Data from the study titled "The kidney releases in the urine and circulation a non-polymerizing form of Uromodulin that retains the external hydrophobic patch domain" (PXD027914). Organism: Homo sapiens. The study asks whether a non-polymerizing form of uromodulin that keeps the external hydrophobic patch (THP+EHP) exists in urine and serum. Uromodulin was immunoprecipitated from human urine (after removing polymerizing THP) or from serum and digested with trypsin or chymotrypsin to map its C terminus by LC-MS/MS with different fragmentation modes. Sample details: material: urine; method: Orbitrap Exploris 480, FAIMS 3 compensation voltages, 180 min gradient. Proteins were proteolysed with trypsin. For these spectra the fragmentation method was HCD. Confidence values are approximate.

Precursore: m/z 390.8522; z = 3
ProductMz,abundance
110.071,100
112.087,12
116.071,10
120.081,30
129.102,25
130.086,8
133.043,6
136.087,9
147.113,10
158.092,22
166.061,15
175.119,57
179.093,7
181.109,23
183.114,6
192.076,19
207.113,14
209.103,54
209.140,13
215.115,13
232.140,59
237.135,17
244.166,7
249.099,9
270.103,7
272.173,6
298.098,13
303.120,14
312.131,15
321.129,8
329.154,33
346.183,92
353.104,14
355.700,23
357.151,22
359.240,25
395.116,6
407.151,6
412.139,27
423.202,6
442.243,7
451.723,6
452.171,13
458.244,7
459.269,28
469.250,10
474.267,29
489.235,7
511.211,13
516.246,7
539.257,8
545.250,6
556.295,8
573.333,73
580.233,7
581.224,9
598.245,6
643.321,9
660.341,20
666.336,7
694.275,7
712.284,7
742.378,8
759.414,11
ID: NC(+57.02)HVSNLNGR
Confidence in the match: 99%
Mods: carbamidomethylation on C2 | Molecular formula: C45H75N19O16S | Calculated monoisotopic mass: 1169.5360 Da | Precursor mass error: -1.0 ppm | Cleavages seen: 7 of 9 | Measured neutral mass: 1169.535 Da | Order taken from the database: N1-H3
Ion assignments: 175.119 [y_1], 232.140 [y_2], 346.183 [y_3], 459.269 [y_4], 660.341 [y_6], 759.414 [y_7], 412.139 [b_3], 511.211 [b_4], 598.245 [b_5], 712.284 [b_6], 158.092 [y_1-NH3], 215.115 [y_2-NH3], 329.154 [y_3-NH3], 442.243 [y_4-NH3], 643.321 [y_6-NH3], 742.378 [y_7-NH3], 395.116 [b_3-NH3], 580.233 [b_5-H2O], 694.275 [b_6-H2O], 209.140 [internal-HV-CO], 237.135 [internal-HV], 270.103 [internal-C(+57.02)H-CO], 298.098 [internal-C(+57.02)H], 110.071 [H immonium], 112.087 [R-NH3 immonium], 133.043 [C(cam) immonium]